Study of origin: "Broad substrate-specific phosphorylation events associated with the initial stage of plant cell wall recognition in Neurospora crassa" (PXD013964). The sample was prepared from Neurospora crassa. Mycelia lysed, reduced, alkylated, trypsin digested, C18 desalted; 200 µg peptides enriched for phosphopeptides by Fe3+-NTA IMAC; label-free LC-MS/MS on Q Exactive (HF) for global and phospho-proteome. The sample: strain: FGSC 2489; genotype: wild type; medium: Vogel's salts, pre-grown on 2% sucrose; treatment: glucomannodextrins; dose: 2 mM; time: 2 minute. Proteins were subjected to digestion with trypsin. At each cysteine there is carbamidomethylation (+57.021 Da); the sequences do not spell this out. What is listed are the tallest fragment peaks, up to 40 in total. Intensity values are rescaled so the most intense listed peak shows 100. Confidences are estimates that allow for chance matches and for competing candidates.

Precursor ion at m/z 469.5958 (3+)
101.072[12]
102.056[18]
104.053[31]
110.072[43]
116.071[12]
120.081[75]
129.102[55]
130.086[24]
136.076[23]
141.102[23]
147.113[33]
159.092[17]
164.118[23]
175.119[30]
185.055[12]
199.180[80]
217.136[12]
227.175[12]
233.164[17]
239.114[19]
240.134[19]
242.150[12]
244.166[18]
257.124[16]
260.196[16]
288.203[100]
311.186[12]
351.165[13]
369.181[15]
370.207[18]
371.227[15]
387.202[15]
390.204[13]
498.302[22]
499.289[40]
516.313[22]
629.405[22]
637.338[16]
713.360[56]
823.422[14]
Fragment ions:
147.113 y1 +K
260.196 y2 +I
516.313 y4 +QQ
629.405 y5 +I
129.102 y1-H2O
130.086 y1-NH3
371.227 y3-NH3
498.302 y4-H2O
499.289 y4-NH3
240.134 b2-H2O
387.202 b3-H2O
102.056 a1
370.207 internal IQQ
390.204 internal FIE
101.072 imm(Q)
104.053 imm(M)
120.081 imm(F)
Possible sequences: {"EKFIEMIQQIK": 0.90}
PTMs: none | Elemental formula: C64H107N15O18S | Calculated monoisotopic mass: 1405.7639 Da | Cleavages seen: 4 of 10 | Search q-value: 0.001 | Precursor neutral mass: 1405.766 Da